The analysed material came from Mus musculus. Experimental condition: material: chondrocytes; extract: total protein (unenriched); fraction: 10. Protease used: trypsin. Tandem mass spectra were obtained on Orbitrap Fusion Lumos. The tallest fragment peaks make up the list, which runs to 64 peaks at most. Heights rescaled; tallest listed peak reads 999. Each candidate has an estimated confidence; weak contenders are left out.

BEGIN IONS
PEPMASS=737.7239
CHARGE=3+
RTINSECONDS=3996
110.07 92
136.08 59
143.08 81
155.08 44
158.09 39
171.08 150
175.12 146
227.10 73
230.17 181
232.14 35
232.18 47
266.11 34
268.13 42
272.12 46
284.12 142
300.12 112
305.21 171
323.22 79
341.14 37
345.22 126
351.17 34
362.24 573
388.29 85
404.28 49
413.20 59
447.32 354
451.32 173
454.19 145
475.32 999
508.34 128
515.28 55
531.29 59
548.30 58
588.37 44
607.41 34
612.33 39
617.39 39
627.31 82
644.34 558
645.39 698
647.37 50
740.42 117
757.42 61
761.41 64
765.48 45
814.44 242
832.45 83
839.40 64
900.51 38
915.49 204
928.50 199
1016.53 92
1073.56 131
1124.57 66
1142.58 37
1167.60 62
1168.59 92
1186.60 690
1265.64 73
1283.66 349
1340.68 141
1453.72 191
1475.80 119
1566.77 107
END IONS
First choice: [TMTpro]-GIP[Oxidation]GP[Oxidation]P[Oxidation]GPP[Oxidation]GTTGLP[Oxidation]GELGR
P(correct): 0.90
Elemental formula: C89[13C]7H156N24[15N]2O33 | Monoisotopic mass: 2210.1504 Da | Precursor mass error: -0.2 ppm | Intensity explained: 81% | Cleavages seen: 18 of 19 | Organism: Mus musculus | Measured neutral mass: 2210.150 Da | Stretches of unproven order: G16-E17
Fragment matches:
| m/z | ion |
|---|---|
| 143.08 | internal P[Oxidation]G-CO |
| 155.08 | internal GP |
| 158.09 | y1-NH3 |
| 171.08 | internal P[Oxidation]G |
| 175.12 | y1 |
| 227.10 | internal P[Oxidation]P[Oxidation] |
| 232.14 | y2 |
| 268.13 | internal P[Oxidation]GP |
| 272.12 | internal P[Oxidation]GT |
| 284.12 | internal P[Oxidation]GP[Oxidation] |
| 300.12 | internal P[Oxidation]GE |
| 305.21 | tag ion |
| 341.14 | internal GP[Oxidation]P[Oxidation]G |
| 345.22 | y3 |
| 362.24 | b1 |
| 413.20 | internal LP[Oxidation]GE |
| 447.32 | a2 |
| 454.19 | internal P[Oxidation]GP[Oxidation]P[Oxidation]G |
| 475.32 | b2 |
| 531.29 | y5 |
| 588.37 | b3 |
| 617.39 | a4 |
| 627.31 | y6-NH3 |
| 644.34 | y6 |
| 645.39 | b4 |
| 740.42 | b5-H2O |
| 757.42 | y7 |
| 814.44 | y8 |
| 900.51 | a7 |
| 915.49 | y9 |
| 928.50 | b7 |
| 1016.53 | y10 |
| 1073.56 | y11 |
| 1168.59 | y12-H2O |
| 1186.60 | y12 |
| 1265.64 | y13-H2O |
| 1283.66 | y13 |
| 1340.68 | y14 |
| 1453.72 | y15 |
| 1566.77 | y16 |